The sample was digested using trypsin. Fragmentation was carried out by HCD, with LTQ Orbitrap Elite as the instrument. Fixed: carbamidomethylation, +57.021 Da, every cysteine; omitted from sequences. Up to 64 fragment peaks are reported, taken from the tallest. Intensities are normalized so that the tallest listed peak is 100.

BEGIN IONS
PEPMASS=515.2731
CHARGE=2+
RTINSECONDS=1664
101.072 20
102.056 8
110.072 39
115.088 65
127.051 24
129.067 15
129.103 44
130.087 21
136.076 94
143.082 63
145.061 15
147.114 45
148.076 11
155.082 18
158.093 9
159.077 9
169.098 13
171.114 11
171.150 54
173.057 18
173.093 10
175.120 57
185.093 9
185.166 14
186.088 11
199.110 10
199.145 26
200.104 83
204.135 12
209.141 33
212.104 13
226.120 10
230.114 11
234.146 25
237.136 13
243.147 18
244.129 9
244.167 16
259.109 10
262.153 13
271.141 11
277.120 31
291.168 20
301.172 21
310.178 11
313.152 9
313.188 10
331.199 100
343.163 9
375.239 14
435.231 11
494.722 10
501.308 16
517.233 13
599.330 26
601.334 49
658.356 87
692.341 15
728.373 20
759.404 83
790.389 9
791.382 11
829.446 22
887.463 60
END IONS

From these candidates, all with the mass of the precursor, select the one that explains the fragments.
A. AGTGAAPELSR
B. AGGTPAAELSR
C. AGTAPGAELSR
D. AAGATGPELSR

D, AAGATGPELSR. Compare the matched b and y ions: 7 for A, 5 for B, 5 for C and 11 for D.

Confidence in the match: 99%
Fragment matches:
102.056 → imm E
115.088 → a2
143.082 → b2
158.093 → y1-NH3
175.120 → y1
200.104 → b3
212.104 → int GAT-H2O
230.114 → int GAT
243.147 → a4
262.153 → y2
271.141 → b4
301.172 → y5^2
375.239 → y3
435.231 → y9-H2O^2
601.334 → y5
658.356 → y6
759.404 → y7
887.463 → y9